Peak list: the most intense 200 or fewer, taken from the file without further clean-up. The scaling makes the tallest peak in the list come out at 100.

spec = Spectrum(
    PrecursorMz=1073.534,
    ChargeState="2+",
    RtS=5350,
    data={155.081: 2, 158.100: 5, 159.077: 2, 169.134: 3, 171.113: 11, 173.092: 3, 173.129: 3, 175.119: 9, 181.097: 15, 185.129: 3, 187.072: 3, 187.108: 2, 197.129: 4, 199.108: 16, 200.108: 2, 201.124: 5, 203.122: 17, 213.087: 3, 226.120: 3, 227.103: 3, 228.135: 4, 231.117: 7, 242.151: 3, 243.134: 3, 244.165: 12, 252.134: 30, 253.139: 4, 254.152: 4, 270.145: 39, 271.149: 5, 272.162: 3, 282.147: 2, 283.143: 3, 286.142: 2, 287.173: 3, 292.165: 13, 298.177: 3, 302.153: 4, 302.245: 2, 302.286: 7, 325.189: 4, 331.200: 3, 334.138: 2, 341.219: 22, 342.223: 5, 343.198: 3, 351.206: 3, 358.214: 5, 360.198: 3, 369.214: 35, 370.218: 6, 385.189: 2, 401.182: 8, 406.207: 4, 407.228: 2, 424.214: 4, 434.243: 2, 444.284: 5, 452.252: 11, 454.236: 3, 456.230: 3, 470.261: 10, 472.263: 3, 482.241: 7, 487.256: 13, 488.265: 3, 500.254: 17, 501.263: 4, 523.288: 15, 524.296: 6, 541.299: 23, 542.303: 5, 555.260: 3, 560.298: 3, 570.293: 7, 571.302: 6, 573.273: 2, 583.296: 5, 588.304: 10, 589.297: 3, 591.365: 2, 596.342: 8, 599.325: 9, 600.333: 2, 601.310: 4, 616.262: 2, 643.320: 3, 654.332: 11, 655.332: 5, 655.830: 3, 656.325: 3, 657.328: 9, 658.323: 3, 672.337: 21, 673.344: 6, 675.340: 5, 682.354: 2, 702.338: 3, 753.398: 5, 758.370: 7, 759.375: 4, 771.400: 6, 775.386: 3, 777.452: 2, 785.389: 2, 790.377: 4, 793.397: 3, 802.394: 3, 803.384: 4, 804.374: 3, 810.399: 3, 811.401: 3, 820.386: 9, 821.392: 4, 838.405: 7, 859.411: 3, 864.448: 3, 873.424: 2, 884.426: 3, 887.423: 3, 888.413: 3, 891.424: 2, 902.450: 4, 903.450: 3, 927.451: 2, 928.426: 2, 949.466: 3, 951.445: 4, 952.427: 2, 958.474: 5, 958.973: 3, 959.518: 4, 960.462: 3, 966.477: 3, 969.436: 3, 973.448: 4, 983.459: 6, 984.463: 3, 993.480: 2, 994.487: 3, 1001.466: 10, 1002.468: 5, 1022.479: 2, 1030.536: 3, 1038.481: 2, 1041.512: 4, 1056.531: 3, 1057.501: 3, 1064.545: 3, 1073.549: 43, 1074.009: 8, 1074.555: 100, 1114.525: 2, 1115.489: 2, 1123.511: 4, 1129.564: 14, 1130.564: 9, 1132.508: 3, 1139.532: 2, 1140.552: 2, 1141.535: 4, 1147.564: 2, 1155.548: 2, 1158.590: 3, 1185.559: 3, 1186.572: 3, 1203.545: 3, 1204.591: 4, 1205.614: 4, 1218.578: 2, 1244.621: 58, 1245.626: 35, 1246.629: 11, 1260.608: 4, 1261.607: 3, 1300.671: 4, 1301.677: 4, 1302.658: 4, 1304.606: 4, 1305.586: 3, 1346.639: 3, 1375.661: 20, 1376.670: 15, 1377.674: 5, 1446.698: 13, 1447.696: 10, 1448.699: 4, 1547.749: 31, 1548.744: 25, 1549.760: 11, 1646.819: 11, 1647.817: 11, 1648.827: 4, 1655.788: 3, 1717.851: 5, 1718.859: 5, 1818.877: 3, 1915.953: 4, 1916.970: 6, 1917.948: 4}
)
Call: MVPTAVTAMPFLETSYYKP - very strong
Modifications: none
Bonds covered: 15 of 18
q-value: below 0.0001
Source protein: Aminomethyltransferase (Esi_0046_0033, D7G1U3)
Location: 401-419
Organism: Ectocarpus siliculosus
Fragment ions: y2 +KP 244.165 | y3 +Y 407.228 | y4 +Y 570.293 | y5 +S 657.328 | y6 +T 758.370 | y7 +E 887.423 | y9 +FL 1147.564 | y10 +P 1244.621 | y11 +M 1375.661 | y12 +A 1446.698 | y13 +T 1547.749 | y14 +V 1646.819 | y15 +A 1717.851 | y16 +T 1818.877 | y17 +P 1915.953 | y17++ 958.474 | b2 +MV 231.117 | b5 +PTA 500.254 | b6 +V 599.325 | b8 +TA 771.400 | b9 +M 902.450 | y8-NH3 983.459 | y9-H2O 1129.564 | y17-H2O++ 949.466 | b5-H2O 482.241 | b7-H2O 682.354 | b8-H2O 753.398 | b9-H2O 884.426 | a2 203.122 | internal PTA-H2O 252.134 | internal TAV-H2O 254.152 | internal PTA 270.145 | internal TAV 272.162 | internal VPT 298.177 | internal AVTA 343.198 | internal PFL 358.214 | internal VPTA 369.214 | internal PTAVT 470.261 | internal PFLE 487.256 | internal PTAVTA 541.299 | internal PFLET 588.304 | internal PFLETS 675.340 | internal PTA-H2O 13C 253.139 | internal PTA 13C 271.149 | internal VPTA 13C 370.218 | internal PTAVTA 13C 542.303 | b6 13C 600.333 | y6 13C 759.375 | b9 13C 903.450 | y17++ 13C 958.973 | y8-NH3 13C 984.463 | y9-H2O 13C 1130.564 | y10 13C 1245.626 | y10 13C2 1246.629 | y11 13C 1376.670 | y11 13C2 1377.674 | y12 13C 1447.696 | y12 13C2 1448.699 | y13 13C 1548.744 | y13 13C2 1549.760 | y14 13C 1647.817 | y14 13C2 1648.827 | y15 13C 1718.859 | y17 13C 1916.970

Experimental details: Organism: Ectocarpus siliculosus. Sample conditions: strain: Ec32; material: histones from isolated nuclei; extract: acid-extracted histones, SDS-PAGE gel band, protease digest. Digested with trypsin. MS instrument: Q Exactive HF-X | fragmentation: HCD.